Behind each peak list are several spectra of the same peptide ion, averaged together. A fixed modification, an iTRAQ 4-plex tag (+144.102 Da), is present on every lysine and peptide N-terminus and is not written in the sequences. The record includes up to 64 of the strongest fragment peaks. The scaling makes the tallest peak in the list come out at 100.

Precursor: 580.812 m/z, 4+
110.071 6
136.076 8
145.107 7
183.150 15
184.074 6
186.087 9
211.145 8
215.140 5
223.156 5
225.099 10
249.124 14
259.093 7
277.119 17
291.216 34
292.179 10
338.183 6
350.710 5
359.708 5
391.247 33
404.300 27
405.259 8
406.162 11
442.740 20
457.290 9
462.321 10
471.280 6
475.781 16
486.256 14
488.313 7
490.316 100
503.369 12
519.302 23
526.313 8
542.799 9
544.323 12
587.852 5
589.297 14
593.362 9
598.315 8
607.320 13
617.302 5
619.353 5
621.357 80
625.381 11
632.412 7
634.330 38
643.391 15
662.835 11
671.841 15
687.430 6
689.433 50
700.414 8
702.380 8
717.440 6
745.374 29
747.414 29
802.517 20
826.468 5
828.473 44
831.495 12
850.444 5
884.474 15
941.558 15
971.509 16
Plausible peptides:
1. FVVMPLFEELSHIDNNK (0.99)
Mods: only the fixed ones
Monoisotopic mass: 2319.2177 Da
Protein match: Dual 3',5'-cyclic-AMP and -GMP phosphodiesterase beta (PDEbeta, Q8I6Z7)
Position in protein: 1058-1074
Species: Plasmodium falciparum
Peak labels: 110.071 immonium H | 145.107 intact tag | 183.150 internal-PL-CO | 211.145 internal-PL | 225.099 internal-SH | 249.124 internal-FE-CO | 259.093 internal-EE | 277.119 internal-FE | 291.216 y1 | 292.179 b1 | 338.183 internal-LSH | 391.247 b2 | 405.259 y2 | 406.162 internal-FEE | 442.740 y6 2+ | 462.321 a3 | 486.256 y7 2+ | 490.316 b3 | 519.302 y3 | 542.799 y8 2+ | 593.362 a4 | 598.315 y9-H2O 2+ | 607.320 y9 2+ | 617.302 y4-NH3 | 621.357 b4 | 634.330 y4 | 662.835 y10-H2O 2+ | 671.841 y10 2+ | 745.374 y11 2+ | 747.414 y5 | 831.495 b6 | 850.444 y13 2+ | 884.474 y6 | 971.509 y7

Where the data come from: The sample derives from Plasmodium falciparum. The fragments were produced by HCD.